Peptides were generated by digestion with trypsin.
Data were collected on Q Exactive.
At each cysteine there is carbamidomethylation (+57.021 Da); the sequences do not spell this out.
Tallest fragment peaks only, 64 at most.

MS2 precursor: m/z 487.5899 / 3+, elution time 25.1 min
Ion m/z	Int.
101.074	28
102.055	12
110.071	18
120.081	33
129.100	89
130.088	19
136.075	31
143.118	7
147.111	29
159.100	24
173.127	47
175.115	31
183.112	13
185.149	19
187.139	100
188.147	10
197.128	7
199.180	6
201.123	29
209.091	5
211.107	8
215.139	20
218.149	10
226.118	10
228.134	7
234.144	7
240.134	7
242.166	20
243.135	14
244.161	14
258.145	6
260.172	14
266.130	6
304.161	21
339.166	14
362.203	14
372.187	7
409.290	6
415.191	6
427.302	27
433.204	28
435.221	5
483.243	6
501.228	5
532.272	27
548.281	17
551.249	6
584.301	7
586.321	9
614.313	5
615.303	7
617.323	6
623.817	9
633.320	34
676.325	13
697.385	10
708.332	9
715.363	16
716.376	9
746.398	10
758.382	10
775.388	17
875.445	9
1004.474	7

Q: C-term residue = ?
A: Arginine [R].

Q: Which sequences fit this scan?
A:
- TINKEELTVEER (confidence 99%)

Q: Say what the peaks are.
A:
304.161  y(2)
433.204  y(3)
532.272  y(4)
633.320  y(5)
746.398  y(6)
875.445  y(7)
623.817  y(10)^2+
215.139  b(2)
586.321  b(5)
715.363  b(6)
415.191  y(3)-H2O
615.303  y(5)-H2O
197.128  b(2)-H2O
102.055  E immonium

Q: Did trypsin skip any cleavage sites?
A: 1 missed: after K4.

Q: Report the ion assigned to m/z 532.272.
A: Identity of m/z 532.272: y(4) - the last 4 residues (VEER), charge 1+.

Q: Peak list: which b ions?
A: b2, b5 and b6.